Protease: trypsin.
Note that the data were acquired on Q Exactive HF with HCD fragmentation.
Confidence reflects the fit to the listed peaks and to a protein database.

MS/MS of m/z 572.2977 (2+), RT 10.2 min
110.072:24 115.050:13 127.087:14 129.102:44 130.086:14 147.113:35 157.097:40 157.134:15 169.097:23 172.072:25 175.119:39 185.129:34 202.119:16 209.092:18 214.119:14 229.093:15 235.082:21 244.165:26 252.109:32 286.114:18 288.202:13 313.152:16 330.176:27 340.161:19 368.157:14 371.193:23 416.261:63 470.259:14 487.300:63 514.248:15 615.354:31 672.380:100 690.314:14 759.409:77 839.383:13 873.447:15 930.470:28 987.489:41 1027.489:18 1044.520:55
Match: VGGGNSGQAGAIR [confident]
PTMs: none; Calculated mass: 1142.5792 Da; Cleavages seen: 11 of 12; Observed mass: 1142.581 Da; Peptide ends: one end was not made by the enzyme
Annotation:
- internal GG, 115.050
- a(2), 129.102
- b(2), 157.097
- internal AI-CO, 157.134
- internal GN, 172.072
- y(1), 175.119
- internal AI, 185.129
- b(3), 214.119
- internal GGN, 229.093
- internal GGGN, 286.114
- y(2), 288.202
- b(5)-NH3, 368.157
- y(4), 416.261
- y(5), 487.300
- y(12)-NH3++, 514.248
- y(6), 615.354
- y(7), 672.380
- y(8), 759.409
- y(9), 873.447
- y(10), 930.470
- y(11), 987.489
- y(12)-NH3, 1027.489
- y(12), 1044.520